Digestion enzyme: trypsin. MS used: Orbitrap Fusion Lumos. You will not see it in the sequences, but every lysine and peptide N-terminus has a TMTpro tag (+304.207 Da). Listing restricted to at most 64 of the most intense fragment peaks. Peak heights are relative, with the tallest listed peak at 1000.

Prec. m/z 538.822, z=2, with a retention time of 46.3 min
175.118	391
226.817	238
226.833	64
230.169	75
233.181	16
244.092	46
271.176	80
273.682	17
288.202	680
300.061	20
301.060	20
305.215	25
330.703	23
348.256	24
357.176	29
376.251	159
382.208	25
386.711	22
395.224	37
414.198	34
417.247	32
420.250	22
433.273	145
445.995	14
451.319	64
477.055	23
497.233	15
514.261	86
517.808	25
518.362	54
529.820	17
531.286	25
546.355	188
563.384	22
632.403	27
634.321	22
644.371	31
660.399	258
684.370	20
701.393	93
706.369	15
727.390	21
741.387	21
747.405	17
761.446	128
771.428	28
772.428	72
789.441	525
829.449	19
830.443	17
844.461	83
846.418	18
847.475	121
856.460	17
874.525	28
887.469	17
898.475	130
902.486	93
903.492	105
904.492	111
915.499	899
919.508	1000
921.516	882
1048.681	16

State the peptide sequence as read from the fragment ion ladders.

The precursor is at m/z 538.822, its charge is 2+, and its neutral mass is 1075.629 Da.

y ions in order from the C-terminus, measured from water plus a proton (19.018):
y1 175.118: +156.100 = R
y2 288.202: +113.084 = L/I
y3 417.247: +129.045 = E
y4 531.286: +114.039 = N
y5 644.371: +113.085 = L/I
y6 701.393: +57.022 = G
Step from the final y ion to the whole peptide (MH+): 375.24 = A with the terminal +304.21

Start at 1.007 (a proton) and follow the b series from the N-terminus:
b1 376.251: +375.244 = A with the terminal +304.21
b2 433.273: +57.022 = G
b3 546.355: +113.082 = L/I
b4 660.399: +114.044 = N
b5 789.441: +129.042 = E
Step from the last b ion to MH+ less water: 269.19 = possibly L/I + R

AGLNEIR is the matched peptide, and its calculated mass is 1075.631 Da. The ladders do not distinguish L from I.

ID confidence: very high, 99%
Fragment annotation: 175.118 y1, 288.202 y2, 417.247 y3, 531.286 y4, 644.371 y5, 701.393 y6, 376.251 b1, 433.273 b2, 546.355 b3, 660.399 b4, 789.441 b5, 271.176 y2-NH3, 514.261 y4-NH3, 684.370 y6-NH3, 771.428 b5-H2O, 348.256 a1, 518.362 a3, 632.403 a4, 761.446 a5, 529.820 parent-H2O 2+, 357.176 int LNE, 414.198 int GLNE, 305.215 tag ion